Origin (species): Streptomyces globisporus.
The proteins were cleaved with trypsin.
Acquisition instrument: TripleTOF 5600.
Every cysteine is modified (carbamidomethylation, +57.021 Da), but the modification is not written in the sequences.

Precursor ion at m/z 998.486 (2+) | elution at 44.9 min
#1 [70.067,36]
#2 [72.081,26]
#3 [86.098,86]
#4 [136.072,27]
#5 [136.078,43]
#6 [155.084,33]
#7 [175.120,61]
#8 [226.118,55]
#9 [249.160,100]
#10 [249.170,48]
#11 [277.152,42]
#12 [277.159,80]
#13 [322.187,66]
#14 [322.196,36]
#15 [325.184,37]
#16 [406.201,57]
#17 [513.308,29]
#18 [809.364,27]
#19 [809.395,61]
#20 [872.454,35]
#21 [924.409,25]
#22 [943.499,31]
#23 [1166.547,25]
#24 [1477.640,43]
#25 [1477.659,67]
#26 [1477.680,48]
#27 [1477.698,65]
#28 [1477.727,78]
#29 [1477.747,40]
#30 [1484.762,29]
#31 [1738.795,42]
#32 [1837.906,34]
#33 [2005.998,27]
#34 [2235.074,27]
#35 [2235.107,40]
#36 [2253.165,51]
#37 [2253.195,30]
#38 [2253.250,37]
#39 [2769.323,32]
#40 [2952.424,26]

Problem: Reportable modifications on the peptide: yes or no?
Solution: No, nothing to report.

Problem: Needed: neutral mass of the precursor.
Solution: 1994.957 Da = 2 × (m/z − 1.00728).

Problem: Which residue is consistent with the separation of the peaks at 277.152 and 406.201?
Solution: They sit 129.049 apart, and that matches glutamate (E) (residue mass 129.043).

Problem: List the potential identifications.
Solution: LYELPVDELDFGPADFR - 99%

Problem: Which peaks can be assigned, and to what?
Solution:
* 70.067 = imm. P
* 72.081 = imm. V
* 86.098 = imm. L/I
* 136.078 = imm. Y
* 175.120 = y1
* 226.118 = int GPA
* 249.160 = a2
* 277.152 = b2
* 322.187 = y2
* 406.201 = b3
* 809.395 = y7
* 924.409 = y8
* 1166.547 = y10
* 1477.698 = y13

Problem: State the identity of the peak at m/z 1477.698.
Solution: The annotation at m/z 1477.698 is y13, which stands for the last 13 residues (PVDELDFGPADFR), charge 1+.

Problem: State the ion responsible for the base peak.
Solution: At m/z 249.160: a2, corresponding to the first 2 residues (LY), charge 1+, minus CO.